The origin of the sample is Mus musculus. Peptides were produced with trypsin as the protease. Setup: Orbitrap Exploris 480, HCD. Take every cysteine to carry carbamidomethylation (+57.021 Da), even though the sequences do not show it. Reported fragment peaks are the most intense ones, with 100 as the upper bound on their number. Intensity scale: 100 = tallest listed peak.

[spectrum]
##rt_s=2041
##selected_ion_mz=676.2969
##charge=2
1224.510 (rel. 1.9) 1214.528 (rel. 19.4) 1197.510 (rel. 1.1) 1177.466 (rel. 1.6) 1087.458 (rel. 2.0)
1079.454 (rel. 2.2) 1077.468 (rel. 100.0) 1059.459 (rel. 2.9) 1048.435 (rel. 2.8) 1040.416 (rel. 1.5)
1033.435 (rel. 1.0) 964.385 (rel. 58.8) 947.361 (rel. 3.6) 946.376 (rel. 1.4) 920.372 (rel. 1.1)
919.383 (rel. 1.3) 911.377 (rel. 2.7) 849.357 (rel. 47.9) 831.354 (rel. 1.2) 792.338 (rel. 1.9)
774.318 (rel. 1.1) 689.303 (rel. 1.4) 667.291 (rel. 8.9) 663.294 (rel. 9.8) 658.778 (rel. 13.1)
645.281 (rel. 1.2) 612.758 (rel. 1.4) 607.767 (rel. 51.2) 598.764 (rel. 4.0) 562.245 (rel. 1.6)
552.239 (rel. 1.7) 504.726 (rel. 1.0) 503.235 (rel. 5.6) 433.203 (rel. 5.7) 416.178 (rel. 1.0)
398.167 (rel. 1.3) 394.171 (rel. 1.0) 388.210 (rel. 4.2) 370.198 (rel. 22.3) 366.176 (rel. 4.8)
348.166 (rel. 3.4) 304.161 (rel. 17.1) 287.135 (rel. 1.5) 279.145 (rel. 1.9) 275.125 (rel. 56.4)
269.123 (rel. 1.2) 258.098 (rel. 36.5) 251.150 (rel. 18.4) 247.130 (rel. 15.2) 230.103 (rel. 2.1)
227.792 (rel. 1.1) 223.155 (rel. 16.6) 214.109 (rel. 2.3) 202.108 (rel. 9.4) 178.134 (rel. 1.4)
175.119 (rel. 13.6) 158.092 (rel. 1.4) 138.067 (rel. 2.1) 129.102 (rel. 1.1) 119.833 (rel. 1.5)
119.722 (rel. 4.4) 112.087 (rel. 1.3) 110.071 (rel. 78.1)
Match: HHLDGETEEER
Posterior probability: 99%
PTMs: none
Calculated mass: 1350.5800 Da
Precursor error: -0.6 ppm
Matched intensity: 85%
Cleavages seen: 10 of 10
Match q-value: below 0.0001
Protein: Glutathione S-transferase Mu 1 (Gstm1, P10649)
Residues: 84-94
Organism: Mus musculus
Labelled peaks: imm H 110.071, imm R-NH3 112.087, y1-NH3 158.092, y1 175.119, int. HL-CO 223.155, a2 247.130, int. HL 251.150, b2 275.125, y2-NH3 287.135, y2 304.161, int. HLD 366.176, b3-H2O 370.198, b3 388.210, y3-NH3 416.178, y3 433.203, b4 503.235, y4 562.245, y10-H2O²⁺ 598.764, y10²⁺ 607.767, y5-H2O 645.281, y5 663.294, precursor-H2O²⁺ 667.291, b6 689.303, y6-H2O 774.318, y6 792.338, y7-H2O 831.354, y7 849.357, b8 919.383, y8-H2O 946.376, y8-NH3 947.361, y8 964.385, b9 1048.435, y9-H2O 1059.459, y9 1077.468, b10 1177.466, y10-NH3 1197.510, y10 1214.528